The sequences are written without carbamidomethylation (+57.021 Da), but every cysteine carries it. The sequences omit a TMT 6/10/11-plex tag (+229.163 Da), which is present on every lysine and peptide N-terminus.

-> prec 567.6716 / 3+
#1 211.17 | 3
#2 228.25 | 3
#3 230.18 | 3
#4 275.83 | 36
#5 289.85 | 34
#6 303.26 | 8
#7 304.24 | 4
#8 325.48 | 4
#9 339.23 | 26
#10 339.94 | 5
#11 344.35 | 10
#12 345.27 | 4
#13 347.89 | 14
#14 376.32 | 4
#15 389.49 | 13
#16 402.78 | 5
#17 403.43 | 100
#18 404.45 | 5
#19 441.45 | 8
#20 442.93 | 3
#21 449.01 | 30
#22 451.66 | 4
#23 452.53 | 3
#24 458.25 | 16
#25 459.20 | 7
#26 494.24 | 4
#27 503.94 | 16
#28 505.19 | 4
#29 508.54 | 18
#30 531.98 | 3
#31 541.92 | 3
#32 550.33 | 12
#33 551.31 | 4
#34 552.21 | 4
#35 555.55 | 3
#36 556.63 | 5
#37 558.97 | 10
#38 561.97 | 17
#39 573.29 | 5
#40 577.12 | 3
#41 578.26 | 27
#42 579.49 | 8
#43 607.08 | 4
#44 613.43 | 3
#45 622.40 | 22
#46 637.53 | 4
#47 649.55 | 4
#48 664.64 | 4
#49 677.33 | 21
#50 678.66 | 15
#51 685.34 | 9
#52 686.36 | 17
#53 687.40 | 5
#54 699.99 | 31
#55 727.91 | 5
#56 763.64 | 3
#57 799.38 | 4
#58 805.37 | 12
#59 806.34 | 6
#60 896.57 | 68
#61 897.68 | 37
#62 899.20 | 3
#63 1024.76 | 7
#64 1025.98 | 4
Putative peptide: NPHVQPLLDLVAR
Conf.: 99%
Calculated mass: 1699.9936 Da
Mass error: -0.4 ppm
Cleavages seen: 7 of 12
From protein: Ecotropic viral integration site 5 protein (PAPYR_11138, A0ABQ8U7C1)
Location: 718-730
Order taken from the database: N1-H3, L10-R13
Peak annotations:
#1 211.17 | 3 <unknown>
#2 228.25 | 3 <unknown>
#3 230.18 | 3 <unknown>
#4 275.83 | 36 <unknown>
#5 289.85 | 34 <b3^2+>
#6 303.26 | 8 <unknown>
#7 304.24 | 4 <unknown>
#8 325.48 | 4 <unknown>
#9 339.23 | 26 <b4^2+>
#10 339.94 | 5 <unknown>
#11 344.35 | 10 <unknown>
#12 345.27 | 4 <unknown>
#13 347.89 | 14 <unknown>
#14 376.32 | 4 <unknown>
#15 389.49 | 13 <unknown>
#16 402.78 | 5 <unknown>
#17 403.43 | 100 <b5^2+>
#18 404.45 | 5 <unknown>
#19 441.45 | 8 <unknown>
#20 442.93 | 3 <unknown>
#21 449.01 | 30 <y8^2+>
#22 451.66 | 4 <b6^2+>
#23 452.53 | 3 <unknown>
#24 458.25 | 16 <y4>
#25 459.20 | 7 <unknown>
#26 494.24 | 4 <unknown>
#27 503.94 | 16 <y9-H2O^2+>
#28 505.19 | 4 <unknown>
#29 508.54 | 18 <b7^2+>
#30 531.98 | 3 <unknown>
#31 541.92 | 3 <unknown>
#32 550.33 | 12 <a3>
#33 551.31 | 4 <unknown>
#34 552.21 | 4 <unknown>
#35 555.55 | 3 <unknown>
#36 556.63 | 5 <unknown>
#37 558.97 | 10 <unknown>
#38 561.97 | 17 <unknown>
#39 573.29 | 5 <y5>
#40 577.12 | 3 <unknown>
#41 578.26 | 27 <b3>
#42 579.49 | 8 <unknown>
#43 607.08 | 4 <unknown>
#44 613.43 | 3 <unknown>
#45 622.40 | 22 <b9^2+>
#46 637.53 | 4 <unknown>
#47 649.55 | 4 <unknown>
#48 664.64 | 4 <unknown>
#49 677.33 | 21 <b4>
#50 678.66 | 15 <unknown>
#51 685.34 | 9 <unknown>
#52 686.36 | 17 <y6>
#53 687.40 | 5 <y6 isotope>
#54 699.99 | 31 <unknown>
#55 727.91 | 5 <unknown>
#56 763.64 | 3 <unknown>
#57 799.38 | 4 <y7>
#58 805.37 | 12 <b5>
#59 806.34 | 6 <b5 isotope>
#60 896.57 | 68 <y8>
#61 897.68 | 37 <y8 isotope>
#62 899.20 | 3 <unknown>
#63 1024.76 | 7 <unknown>
#64 1025.98 | 4 <unknown>

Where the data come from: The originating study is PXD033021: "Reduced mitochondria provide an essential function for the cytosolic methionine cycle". The sample was obtained from Paratrimastix pyriformis. Conditions of this sample: material: cells; tmt channels: differential centrifugation subcellular fractions (LOPIT). The protein sample was treated with trypsin for digestion. Acquisition details: instrument Orbitrap Fusion, fragmentation CID. MS2 resolution: low (0.5 m/z tolerance).